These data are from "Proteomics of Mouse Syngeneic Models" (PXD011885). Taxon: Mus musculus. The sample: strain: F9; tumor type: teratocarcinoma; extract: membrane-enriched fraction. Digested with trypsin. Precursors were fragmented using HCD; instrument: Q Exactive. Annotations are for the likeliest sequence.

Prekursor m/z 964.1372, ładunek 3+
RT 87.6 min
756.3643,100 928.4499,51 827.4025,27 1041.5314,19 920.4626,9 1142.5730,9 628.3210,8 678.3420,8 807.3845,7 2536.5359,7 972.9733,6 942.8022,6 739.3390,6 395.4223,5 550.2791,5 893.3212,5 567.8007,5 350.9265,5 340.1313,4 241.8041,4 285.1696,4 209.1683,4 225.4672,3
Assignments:
y7	756.36
y8	827.40
y9	928.45
y10	1041.53
y11	1142.57
b5	550.28
b6	678.34
b7	807.38
b8	920.46
y7-NH3	739.34
b18-H2O^2	972.97
Leading candidate: PAHMLQEISSSYTTTTTITAPPSGNER (confidence 90%)
PTMs: none
Chemical formula: C122H196N34O45S
Calculated mass: 2889.3815 Da
Intensity explained: 80%
Backbone bonds with an ion: 9 of 26
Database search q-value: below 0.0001
Protein: Acyl-CoA desaturase 1 (Scd1, P13516)
Residues: 2-28
Protein's organism: Mus musculus
Observed mass: 2889.390 Da
Order taken from the database: P1-L5, S9-T16, P21-R27